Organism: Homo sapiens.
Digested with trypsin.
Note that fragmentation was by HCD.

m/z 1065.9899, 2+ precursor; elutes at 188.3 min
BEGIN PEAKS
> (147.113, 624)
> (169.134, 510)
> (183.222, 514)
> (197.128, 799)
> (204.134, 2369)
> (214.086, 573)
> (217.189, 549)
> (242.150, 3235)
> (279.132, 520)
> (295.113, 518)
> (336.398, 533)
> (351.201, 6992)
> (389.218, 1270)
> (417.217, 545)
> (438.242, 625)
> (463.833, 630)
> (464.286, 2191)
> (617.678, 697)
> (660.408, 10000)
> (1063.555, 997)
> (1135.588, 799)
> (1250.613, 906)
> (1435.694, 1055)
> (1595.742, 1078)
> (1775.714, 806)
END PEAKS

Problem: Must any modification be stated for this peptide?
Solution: Yes: oxidation on M4 and carbamidomethylation on C5.

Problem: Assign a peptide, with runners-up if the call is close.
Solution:
* IQFM(+15.99)C(+57.02)GEDASNAMPVIFGK (secure)

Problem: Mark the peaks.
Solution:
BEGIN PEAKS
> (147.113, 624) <y1>
> (169.134, 510) <int(PV-CO)>
> (183.222, 514) <?>
> (197.128, 799) <int(PV)>
> (204.134, 2369) <y2>
> (214.086, 573) <?>
> (217.189, 549) <?>
> (242.150, 3235) <b2>
> (279.132, 520) <?>
> (295.113, 518) <int(FM(+15.99))>
> (336.398, 533) <?>
> (351.201, 6992) <y3>
> (389.218, 1270) <b3>
> (417.217, 545) <?>
> (438.242, 625) <?>
> (463.833, 630) <?>
> (464.286, 2191) <y4>
> (617.678, 697) <?>
> (660.408, 10000) <y6>
> (1063.555, 997) <y10>
> (1135.588, 799) <?>
> (1250.613, 906) <?>
> (1435.694, 1055) <y14>
> (1595.742, 1078) <?>
> (1775.714, 806) <?>
END PEAKS

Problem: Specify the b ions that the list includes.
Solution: b2 and b3.

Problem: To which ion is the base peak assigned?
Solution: Ion: y6. m/z: 660.408. Corresponds to the last 6 residues (PVIFGK), charge 1+.